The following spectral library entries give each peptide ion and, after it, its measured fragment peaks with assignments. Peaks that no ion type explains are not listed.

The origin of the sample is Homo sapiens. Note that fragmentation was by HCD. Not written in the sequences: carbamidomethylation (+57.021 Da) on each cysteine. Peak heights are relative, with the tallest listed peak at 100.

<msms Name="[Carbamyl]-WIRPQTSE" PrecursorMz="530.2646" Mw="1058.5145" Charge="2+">
<Mz>74.061 84.045 86.097 102.055 130.050 148.060 159.092 171.077 189.087 202.097 217.082 226.118 230.092 235.092 499.279 543.246 561.253 717.352 724.385 797.445 807.426 812.433 825.432 830.436 912.469</Mz>
<RelativeIntensity>19 17 79 32 18 100 49 10 20 31 25 22 76 73 47 10 26 62 31 13 15 10 33 76 25</RelativeIntensity>
<annotation>"imm(T)" "imm(E-H2O)" "imm(L/I)" "imm(E)" "y1-H2O+" "y1+" "imm(W)" "int. TS-H2O" "int. TS" "a1+" "y2-H2O+" "int. PQ" "b1+" "y2+" "b3+" "y5-H2O+" "y5+" "y6+" "b5+" "a6+" "b6-H2O+" "y7-H2O+" "b6+" "y7+" "b7+"</annotation>
</msms>
Est. probability: 0.99

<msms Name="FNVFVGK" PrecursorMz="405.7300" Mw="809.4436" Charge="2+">
<Mz>120.081 129.103 130.087 147.113 186.124 187.109 204.135 214.120 219.150 234.125 245.093 247.145 262.120 303.204 344.163 361.188 450.273 460.260 549.342 646.359 663.386</Mz>
<RelativeIntensity>100 11 5 9 10 1 37 5 7 5 10 10 21 25 5 12 20 1 17 11 17</RelativeIntensity>
<annotation>"imm(F)" "y1-H2O+" "y1-NH3+" "y1+" "y2-H2O+" "y2-NH3+" "y2+" "int. NV" "int. VF-CO" "a2+" "b2-NH3+" "int. VF" "b2+" "y3+" "b3-NH3+" "b3+" "y4+" "int. NVFV" "y5+" "y6-NH3+" "y6+"</annotation>
</msms>
Est. probability: 0.99

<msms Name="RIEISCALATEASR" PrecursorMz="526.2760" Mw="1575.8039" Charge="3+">
<Mz>112.087 133.043 145.097 155.081 157.133 158.092 173.092 173.129 175.119 185.128 201.123 245.124 262.151 291.174 300.181 302.135 316.161 333.188 365.197 399.235 462.229 512.322 563.278 581.342 599.357 616.303 634.315 729.388 731.387 747.399 759.377 802.425 818.438 830.419 915.510 943.503</Mz>
<RelativeIntensity>5 26 5 8 12 7 8 8 27 8 6 8 8 6 5 5 7 37 5 26 25 18 74 18 14 22 100 12 9 32 31 45 12 85 8 11</RelativeIntensity>
<annotation>"imm(R-NH3)" "imm(C(cam))" "int. AT-CO" "int. AT-H2O" "int. AL-CO" "y1-NH3+" "int. AT" "int. IS-CO" "y1+" "int. AL" "int. IS" "y2-NH3+" "y2+" "b5-H2O++" "b5++" "int. ATE" "y3-NH3+" "y3+" "y7-H2O++" "b3+" "y4+" "b4+" "y5+" "b5-H2O+" "b5+" "y6-H2O+" "y6+" "y7-H2O+" "a6+" "y7+" "b6+" "a7+" "y8+" "b7+" "a8+" "b8+"</annotation>
</msms>
Est. probability: 0.99

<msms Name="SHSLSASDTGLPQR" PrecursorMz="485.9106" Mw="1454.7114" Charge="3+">
<Mz>110.072 131.082 159.077 175.119 189.087 197.104 199.072 200.619 203.066 217.083 225.098 226.119 286.151 294.119 303.178 312.131 382.219 383.206 400.230 407.204 425.213 463.207 494.238 512.248 513.319 565.278 570.337 583.285 652.306 670.317 671.386 767.328 785.344 925.405</Mz>
<RelativeIntensity>3 2 3 20 1 1 2 15 2 2 20 7 2 3 7 9 2 9 100 7 2 5 8 5 10 9 30 8 2 6 12 2 6 10</RelativeIntensity>
<annotation>"imm(H)" "int. SA-CO" "int. SA" "y1+" "int. DT-CO" "a2+" "int. DT-H2O" "y3++" "int. SD" "int. DT" "b2+" "int. PQ" "y2-NH3+" "b3-H2O+" "y2+" "b3+" "y3-H2O+" "y3-NH3+" "y3+" "b4-H2O+" "b4+" "b10-H2O++" "b5-H2O+" "b5+" "y4+" "b6-H2O+" "y5+" "b6+" "b7-H2O+" "b7+" "y6+" "b8-H2O+" "b8+" "b10-H2O+"</annotation>
</msms>
Est. probability: 0.99

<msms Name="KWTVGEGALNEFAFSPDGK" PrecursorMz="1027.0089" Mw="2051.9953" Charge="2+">
<Mz>129.103 147.113 159.093 204.135 298.156 315.183 319.159 398.206 416.215 503.248 515.298 650.314 701.364 721.350 829.415 868.419 942.512 962.966 997.453 1017.998 1111.496 1352.667 1403.681 1538.715 1550.759 1637.792 1738.844</Mz>
<RelativeIntensity>26 4 4 39 14 7 7 7 100 61 30 27 25 24 11 27 10 30 12 62 16 41 13 53 31 46 28</RelativeIntensity>
<annotation>"y1-H2O+" "y1+" "imm(W)" "y2+" "b2-NH3+" "b2+" "y3+" "y4-H2O+" "y4+" "y5+" "b4+" "y6+" "b6+" "y7+" "b8+" "y8+" "b9+" "y18++" "y9+" "precursor-H2O++" "y10+" "y13+" "b13+" "y15+" "b14+" "b15+" "y17+"</annotation>
</msms>
Est. probability: 0.99